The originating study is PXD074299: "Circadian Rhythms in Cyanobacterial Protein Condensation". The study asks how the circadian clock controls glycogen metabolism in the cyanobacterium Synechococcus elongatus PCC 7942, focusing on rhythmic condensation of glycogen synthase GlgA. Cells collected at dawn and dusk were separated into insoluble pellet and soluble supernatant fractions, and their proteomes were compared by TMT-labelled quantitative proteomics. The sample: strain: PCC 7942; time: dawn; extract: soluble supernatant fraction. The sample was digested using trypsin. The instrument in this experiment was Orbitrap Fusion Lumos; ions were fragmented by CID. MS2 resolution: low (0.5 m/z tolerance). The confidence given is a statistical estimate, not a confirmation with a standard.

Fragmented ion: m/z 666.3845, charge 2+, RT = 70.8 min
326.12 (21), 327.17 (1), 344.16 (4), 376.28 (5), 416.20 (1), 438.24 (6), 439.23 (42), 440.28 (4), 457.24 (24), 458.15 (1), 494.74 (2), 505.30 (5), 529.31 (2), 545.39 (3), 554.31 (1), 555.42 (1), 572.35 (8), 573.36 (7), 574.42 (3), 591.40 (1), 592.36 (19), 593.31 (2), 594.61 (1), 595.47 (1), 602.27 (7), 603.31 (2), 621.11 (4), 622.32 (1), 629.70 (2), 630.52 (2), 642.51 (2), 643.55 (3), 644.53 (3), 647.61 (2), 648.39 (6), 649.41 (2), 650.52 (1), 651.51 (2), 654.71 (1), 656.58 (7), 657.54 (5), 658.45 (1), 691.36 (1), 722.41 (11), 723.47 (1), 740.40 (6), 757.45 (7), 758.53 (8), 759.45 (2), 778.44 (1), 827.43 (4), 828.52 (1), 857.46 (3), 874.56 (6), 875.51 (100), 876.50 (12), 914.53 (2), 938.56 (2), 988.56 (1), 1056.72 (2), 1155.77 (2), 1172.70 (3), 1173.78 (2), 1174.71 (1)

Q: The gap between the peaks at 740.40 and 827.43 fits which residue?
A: The match is serine (S): gap 87.03, residue mass 87.03.

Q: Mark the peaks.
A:
326.12  b3-H2O+
344.16  b3+
376.28  y1+
438.24  y6++
439.23  b4-H2O+
440.28  b4-H2O+ isotope
457.24  b4+
458.15  b4+ isotope
494.74  y7++
505.30  y2+
545.39  y8++
554.31  b5+
592.36  y3+
593.31  y3+ isotope
722.41  b7-H2O+
723.47  b7-H2O+ isotope
740.40  b7+
827.43  b8+
828.52  b8+ isotope
857.46  y6-H2O+
875.51  y6+
876.50  y6+ isotope

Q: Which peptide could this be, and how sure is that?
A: (+42.01)-TVTLPSVSEK(+229.16)
Match confidence: secure, 99%
Alternative assignments: none close

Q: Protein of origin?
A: Alanine-glyoxylate aminotransferase (Synpcc7942_2160, Q31L79), residues 2 to 11; the same sequence is also encoded elsewhere (other genes: 1).

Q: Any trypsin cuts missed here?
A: None present.

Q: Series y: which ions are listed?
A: y1, y2, y3, y6, y7 and y8.

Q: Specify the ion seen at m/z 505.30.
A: Ion y2+ is the peak at m/z 505.30: the last 2 residues (EK), charge 1+.